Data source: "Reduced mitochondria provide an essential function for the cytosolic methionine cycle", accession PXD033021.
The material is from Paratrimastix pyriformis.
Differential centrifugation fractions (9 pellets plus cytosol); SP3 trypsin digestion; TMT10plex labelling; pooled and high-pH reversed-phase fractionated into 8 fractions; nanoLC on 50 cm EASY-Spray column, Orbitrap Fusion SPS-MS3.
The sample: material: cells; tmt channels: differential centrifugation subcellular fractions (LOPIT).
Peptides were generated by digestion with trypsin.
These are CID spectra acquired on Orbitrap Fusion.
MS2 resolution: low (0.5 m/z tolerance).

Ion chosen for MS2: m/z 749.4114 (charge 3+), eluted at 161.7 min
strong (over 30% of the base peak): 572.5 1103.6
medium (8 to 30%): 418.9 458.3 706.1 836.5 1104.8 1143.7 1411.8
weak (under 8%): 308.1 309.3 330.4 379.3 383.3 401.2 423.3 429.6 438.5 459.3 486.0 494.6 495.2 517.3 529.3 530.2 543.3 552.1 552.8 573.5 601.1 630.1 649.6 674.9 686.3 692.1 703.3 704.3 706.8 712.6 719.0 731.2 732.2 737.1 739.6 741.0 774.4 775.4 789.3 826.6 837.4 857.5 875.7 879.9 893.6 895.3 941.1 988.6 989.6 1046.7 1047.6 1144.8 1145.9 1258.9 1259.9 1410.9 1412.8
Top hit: (tmt)-DATWATLDPPIPPLAPWR
ID confidence: firm
Also possible: none
Modifications: a TMT 6/10/11-plex tag on the N-terminus; Calculated mass: 2245.2098 Da; Precursor mass error: +1.1 ppm; Matched intensity: 67%; Cleavages seen: 9 of 17; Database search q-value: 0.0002; Residues whose order the peaks leave open: D1-W4, T6-L7, P12-L14, P16-R18
Peak assignments: {"y7^2": 418.9, "y3": 458.3, "y3 iso1": 459.3, "y4": 529.3, "y4 iso1": 530.2, "y10^2": 572.5, "b9^2": 601.1, "y11^2": 630.1, "b10^2": 649.6, "b4": 703.3, "b4 iso1": 704.3, "b11^2": 706.1, "b5": 774.4, "b5 iso1": 775.4, "y7": 836.5, "y7 iso1": 837.4, "b7": 988.6, "b7 iso1": 989.6, "y9": 1046.7, "y9 iso1": 1047.6, "b8": 1103.6, "y10": 1143.7, "y10 iso1": 1144.8, "b11": 1410.9}